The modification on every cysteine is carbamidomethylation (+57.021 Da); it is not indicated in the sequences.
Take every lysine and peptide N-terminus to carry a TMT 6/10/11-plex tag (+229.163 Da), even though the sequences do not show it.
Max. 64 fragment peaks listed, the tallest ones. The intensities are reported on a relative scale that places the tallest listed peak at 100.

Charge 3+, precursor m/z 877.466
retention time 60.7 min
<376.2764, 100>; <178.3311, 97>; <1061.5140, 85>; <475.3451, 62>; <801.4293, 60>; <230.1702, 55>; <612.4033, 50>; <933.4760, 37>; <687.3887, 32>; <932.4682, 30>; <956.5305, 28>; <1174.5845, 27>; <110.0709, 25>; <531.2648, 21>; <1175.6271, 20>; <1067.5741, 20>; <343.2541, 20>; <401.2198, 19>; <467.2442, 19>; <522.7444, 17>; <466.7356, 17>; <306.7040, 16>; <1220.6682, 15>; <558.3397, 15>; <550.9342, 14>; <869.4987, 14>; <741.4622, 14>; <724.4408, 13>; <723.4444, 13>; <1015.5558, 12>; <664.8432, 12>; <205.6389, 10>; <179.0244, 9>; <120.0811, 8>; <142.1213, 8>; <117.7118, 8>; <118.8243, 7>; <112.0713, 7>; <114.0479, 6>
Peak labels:
110.07  imm H
230.17  intact tag
306.70  y3++
343.25  b1+
376.28  y1+
475.35  y2+
558.34  b3+
612.40  y3+
687.39  b4+
723.44  y4-NH3+
801.43  b5+
869.50  y5+
932.47  b6+
956.53  y6+
1061.51  b7+
1067.57  y7-NH3+
1174.58  b8+
Putative IDs: {"LTNENMEITSALQSEQHVK": "confident"}
Elemental formula: C106[13C]8H190N28[15N]2O38S; Bond coverage: 12 of 18; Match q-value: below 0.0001; Protein: Golgin subfamily A member 2 (GOLGA2, Q08379); Species: Homo sapiens

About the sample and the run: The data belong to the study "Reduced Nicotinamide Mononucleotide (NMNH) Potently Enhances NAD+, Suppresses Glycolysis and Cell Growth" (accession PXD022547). Sample organism: Homo sapiens. Sample details: material: cultured cells. Digestion protease: trypsin. Data were collected with HCD fragmentation on Orbitrap Fusion Lumos.